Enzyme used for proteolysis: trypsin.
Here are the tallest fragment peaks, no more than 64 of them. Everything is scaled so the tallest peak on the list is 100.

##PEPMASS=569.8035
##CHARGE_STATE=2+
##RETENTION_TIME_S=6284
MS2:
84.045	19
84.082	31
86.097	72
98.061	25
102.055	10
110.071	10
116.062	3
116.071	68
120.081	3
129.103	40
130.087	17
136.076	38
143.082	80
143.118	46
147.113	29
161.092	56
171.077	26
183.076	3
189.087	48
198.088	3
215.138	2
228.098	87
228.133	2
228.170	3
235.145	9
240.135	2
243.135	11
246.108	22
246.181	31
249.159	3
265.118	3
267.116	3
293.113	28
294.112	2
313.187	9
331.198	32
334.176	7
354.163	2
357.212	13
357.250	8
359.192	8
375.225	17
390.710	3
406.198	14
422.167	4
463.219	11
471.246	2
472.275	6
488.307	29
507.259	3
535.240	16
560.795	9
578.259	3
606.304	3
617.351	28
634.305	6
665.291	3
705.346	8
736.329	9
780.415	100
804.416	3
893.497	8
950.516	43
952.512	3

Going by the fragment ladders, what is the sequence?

Precursor m/z = 569.8035, charge = 2+, neutral mass = 1137.592 Da.

The y ladder begins at 19.018 (water plus a proton) and is read from the C-terminus:
y1 147.113: +128.095 = K
y2 246.181: +99.068 = V
y3 375.225: +129.044 = E
y4 488.307: +113.082 = L/I
y5 617.351: +129.044 = E
y6 780.415: +163.064 = Y
y7 893.497: +113.082 = L/I
y8 950.516: +57.019 = G
Interval from the last y ion to the full peptide (MH+): 188.08 = a gap (could be S + T, in either order)

b ladder as read from the N-terminus, with a proton (1.007) as the base:
b2 189.087: +188.080 = a gap (could be G + M, or S + T, in either order)
b3 246.108: +57.021 = G
b4 359.192: +113.084 = L/I

So far the sequence reads [188.080 Da]GLYELEVK, with masses in place of the unread parts. Each L may be isoleucine.

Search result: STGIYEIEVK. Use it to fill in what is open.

188.080: ST, 188.080 by calculation
Total: 1137.592 Da calculated, 1137.592 Da from the precursor.

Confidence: firm
Identified fragments: 84.045 is Imm-E-H2O, 84.082 is Imm-K-NH3, 86.097 is Imm-L/I, 102.055 is Imm-E, 129.103 is y1-H2O, 130.087 is y1-NH3, 136.076 is Imm-Y, 147.113 is y1, 161.092 is a2, 171.077 is b2-H2O, 189.087 is b2, 215.138 is int EI-CO, 228.098 is b3-H2O, 228.170 is y2-H2O, 243.135 is int EI, 246.108 is b3, 246.181 is y2, 265.118 is int YE-CO, 293.113 is int YE, 331.198 is a4, 334.176 is int GIY, 357.212 is y3-H2O, 359.192 is b4, 375.225 is y3, 390.710 is y6^2+, 406.198 is int IYE, 463.219 is int GIYE, 471.246 is int EIEV, 488.307 is y4, 535.240 is int YEIE, 560.795 is precursor-H2O^2+, 617.351 is y5, 780.415 is y6, 893.497 is y7, 950.516 is y8